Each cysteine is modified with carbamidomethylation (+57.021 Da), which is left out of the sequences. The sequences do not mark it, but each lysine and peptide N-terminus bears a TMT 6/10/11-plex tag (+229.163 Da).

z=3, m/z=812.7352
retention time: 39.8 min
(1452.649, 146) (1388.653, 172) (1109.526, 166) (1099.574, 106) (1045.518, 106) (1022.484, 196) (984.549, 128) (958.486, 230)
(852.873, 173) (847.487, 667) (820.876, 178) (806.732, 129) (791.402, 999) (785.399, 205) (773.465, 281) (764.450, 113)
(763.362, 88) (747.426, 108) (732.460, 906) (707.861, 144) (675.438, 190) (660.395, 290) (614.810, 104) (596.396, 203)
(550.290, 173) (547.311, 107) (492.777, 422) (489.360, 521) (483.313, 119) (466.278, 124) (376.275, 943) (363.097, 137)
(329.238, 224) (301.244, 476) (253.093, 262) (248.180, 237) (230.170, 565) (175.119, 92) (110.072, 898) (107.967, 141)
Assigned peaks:
ion	m/z
y1+ +K	376.275
y2+ +I	489.360
y3+ +W	675.438
y4+ +G	732.460
y5+ +N(deam)	847.487
y6+ +H	984.549
y6++	492.777
y7+ +D	1099.574
y7++	550.290
y8++ +E	614.810
y10++ +SV	707.861
b1+ +V	329.238
b3+ +M(ox)A	547.311
b4+ +I	660.395
b5+ +S	747.426
b7+ +CD	1022.484
b8+ +S	1109.526
b11+ +VED	1452.649
b13++ +HN(deam)	852.873
b3-CH4SO+	483.313
b4-CH4SO+	596.396
b7-CH4SO+	958.486
b8-CH4SO+	1045.518
b11-CH4SO+	1388.653
a1+	301.244
precursor-CH4SO+++	791.402
precursor-H2O+++	806.732
int DH	253.093
int SCD	363.097
imm(H)	110.072
whole tag	230.170
Proposed sequence: VM(ox)AISCDSVEDHN(deam)GWIK
Conf.: 99%
Other contenders: none
PTMs: oxidation on M2 and deamidation on N13
Chemical formula: C99[13C]8H168N24[15N]2O34S2
Calculated mass: 2435.1867 Da
Precursor error: -1.2 ppm
Matched intensity: 87%
Order not fixed by the main ion series: M2-A3, C6-D7

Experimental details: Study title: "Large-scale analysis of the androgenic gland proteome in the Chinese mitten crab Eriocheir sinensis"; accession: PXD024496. Biological source: Eriocheir sinensis. Recorded for this sample: material: androgenic gland. The proteins were cleaved with trypsin. Fragmentation by HCD; spectra measured on Q Exactive HF.